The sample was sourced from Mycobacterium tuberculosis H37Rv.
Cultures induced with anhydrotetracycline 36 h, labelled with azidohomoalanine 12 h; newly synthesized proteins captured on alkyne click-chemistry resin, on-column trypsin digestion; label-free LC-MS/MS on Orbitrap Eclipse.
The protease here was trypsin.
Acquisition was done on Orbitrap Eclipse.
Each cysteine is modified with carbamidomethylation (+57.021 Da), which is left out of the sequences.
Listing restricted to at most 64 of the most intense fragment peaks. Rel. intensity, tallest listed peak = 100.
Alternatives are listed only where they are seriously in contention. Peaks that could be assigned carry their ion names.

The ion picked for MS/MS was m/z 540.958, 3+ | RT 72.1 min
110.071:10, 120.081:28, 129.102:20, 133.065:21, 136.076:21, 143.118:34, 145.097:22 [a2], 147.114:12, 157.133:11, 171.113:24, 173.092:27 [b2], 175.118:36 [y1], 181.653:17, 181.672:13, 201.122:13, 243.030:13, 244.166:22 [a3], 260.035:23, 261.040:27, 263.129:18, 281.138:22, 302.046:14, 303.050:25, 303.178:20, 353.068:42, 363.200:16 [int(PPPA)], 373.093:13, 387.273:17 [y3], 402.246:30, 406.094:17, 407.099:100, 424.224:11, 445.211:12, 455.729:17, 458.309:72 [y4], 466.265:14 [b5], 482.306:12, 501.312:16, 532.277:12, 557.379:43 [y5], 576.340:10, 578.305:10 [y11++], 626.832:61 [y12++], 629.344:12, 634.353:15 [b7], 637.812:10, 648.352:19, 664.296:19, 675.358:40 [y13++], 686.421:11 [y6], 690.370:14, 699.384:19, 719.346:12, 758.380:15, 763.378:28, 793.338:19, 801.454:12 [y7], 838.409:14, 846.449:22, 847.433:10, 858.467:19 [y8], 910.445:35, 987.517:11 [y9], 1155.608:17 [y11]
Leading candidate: TAVPPPAEGDEVAVLR (99%)
Modifications: none | Theoretical neutral mass: 1619.8519 Da | Share of listed intensity explained: 33% | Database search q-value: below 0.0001 | Protein match: Multifunctional 2-oxoglutarate metabolism enzyme (kgd, P9WIS5) | Position in protein: 93-108 | Species: Mycobacterium tuberculosis
Likely co-fragmented peptide: AVFDM[+15.9949]VVAGR (2+, m/z 540.78): b2 171.113, y3 303.178, y4 402.246, y5 501.312, y6 648.352, y7 763.378, y8 910.445